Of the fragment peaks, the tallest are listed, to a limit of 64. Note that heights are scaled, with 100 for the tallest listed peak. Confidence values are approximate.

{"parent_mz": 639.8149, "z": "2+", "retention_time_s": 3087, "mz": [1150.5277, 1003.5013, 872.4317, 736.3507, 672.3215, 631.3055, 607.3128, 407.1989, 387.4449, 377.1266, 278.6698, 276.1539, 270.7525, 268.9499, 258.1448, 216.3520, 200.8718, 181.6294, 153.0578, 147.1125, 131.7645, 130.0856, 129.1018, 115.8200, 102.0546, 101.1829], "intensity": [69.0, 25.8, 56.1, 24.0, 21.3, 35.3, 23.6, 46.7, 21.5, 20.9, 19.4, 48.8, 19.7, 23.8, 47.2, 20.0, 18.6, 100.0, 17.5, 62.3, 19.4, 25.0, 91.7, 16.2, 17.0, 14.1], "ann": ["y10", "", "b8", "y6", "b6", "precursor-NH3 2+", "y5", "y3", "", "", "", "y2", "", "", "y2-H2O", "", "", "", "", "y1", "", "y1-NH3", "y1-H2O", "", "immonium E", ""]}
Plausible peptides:
1. KGDEIESLMEK - 0.99
Chemical formula: C53H91N13O21S
Precursor error: -1.6 ppm
Bonds covered: 6 of 10
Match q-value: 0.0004
Measured neutral mass: 1277.615 Da
Order taken from the database: G2-I5, S7-L8

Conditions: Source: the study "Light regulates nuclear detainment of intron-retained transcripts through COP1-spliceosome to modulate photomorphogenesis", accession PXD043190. Sample source (organism): Arabidopsis thaliana. Sample conditions: genotype: DCS1 overexpression (YFP tag); treatment: immunoprecipitation bait DCS1 (YFP tag). Protease for the digest: trypsin. Recorded with HCD fragmentation (instrument: Orbitrap Fusion).